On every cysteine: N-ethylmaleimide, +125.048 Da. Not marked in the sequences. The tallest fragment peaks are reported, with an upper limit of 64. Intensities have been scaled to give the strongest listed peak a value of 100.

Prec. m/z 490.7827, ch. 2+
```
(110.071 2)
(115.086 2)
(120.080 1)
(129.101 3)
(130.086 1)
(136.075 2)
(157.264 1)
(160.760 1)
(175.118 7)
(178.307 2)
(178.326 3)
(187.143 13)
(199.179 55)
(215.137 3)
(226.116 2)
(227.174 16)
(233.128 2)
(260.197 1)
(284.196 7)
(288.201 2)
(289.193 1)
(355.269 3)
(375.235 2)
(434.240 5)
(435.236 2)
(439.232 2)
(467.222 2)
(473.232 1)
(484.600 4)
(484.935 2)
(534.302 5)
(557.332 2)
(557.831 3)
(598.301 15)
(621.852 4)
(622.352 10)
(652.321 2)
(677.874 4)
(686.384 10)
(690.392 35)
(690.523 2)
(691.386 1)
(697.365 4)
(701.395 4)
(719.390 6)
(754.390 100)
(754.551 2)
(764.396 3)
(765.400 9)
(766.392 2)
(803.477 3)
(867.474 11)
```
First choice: IIGVYM[Oxidation]IR, very high, 99%
Modified residues: oxidation on M6 | Formula: C45H77N11O11S | Calculated monoisotopic mass: 979.5525 Da | Precursor mass error: -1.7 ppm | Stretches of unproven order: none
Ions assigned: 136.08 is immonium Y, 175.12 is y1, 199.18 is a2, 227.17 is b2, 284.20 is b3, 288.20 is y2, 434.24 is y7++, 435.24 is y3, 534.30 is y4-CH4SO, 598.30 is y4, 690.39 is y6-CH4SO, 697.37 is y5, 754.39 is y6, 803.48 is y7-CH4SO, 867.47 is y7

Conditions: Species in the dataset: Yarrowia lipolytica and Rhodotorula toruloides. Proteolysis was carried out with trypsin. Fragmentation | HCD.